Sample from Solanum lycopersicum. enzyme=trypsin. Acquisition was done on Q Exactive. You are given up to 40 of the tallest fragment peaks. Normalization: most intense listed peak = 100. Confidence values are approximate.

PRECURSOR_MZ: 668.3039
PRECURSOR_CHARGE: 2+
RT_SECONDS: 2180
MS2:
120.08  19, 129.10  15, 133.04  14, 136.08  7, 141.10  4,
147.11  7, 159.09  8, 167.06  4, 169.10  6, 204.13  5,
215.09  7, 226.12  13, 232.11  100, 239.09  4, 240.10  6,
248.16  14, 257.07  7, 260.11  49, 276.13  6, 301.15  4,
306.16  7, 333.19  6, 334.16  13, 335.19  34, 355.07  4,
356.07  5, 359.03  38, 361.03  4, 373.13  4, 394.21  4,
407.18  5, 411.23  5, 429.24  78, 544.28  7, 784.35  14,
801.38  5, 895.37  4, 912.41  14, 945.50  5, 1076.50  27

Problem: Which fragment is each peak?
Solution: 147.11 (y1); 204.13 (y2); 429.24 (y4); 544.28 (y5); 801.38 (y7); 1076.50 (y9); 260.11 (b2); 407.18 (b3); 129.10 (y1-H2O); 411.23 (y4-H2O); 784.35 (y7-NH3); 912.41 (y8-NH3); 133.04 (a1); 232.11 (a2); 226.12 (int PQ); 276.13 (int FQ); 373.13 (int QED); 120.08 (imm(F))

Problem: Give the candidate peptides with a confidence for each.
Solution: C(cam)VFQQEDPQGK (0.99)

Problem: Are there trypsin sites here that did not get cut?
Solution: None.

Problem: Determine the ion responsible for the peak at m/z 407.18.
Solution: Peak m/z 407.18 -> b3: the first 3 residues (CVF), charge 1+.

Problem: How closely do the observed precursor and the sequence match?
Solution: Since the calculated m/z is 668.3035, the error works out to +0.6 ppm.

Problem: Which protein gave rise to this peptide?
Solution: 3-ketoacyl-CoA synthase (CER6, A0A3Q7F7R2), residues 313 to 323; it is shared, with other genes numbering 1.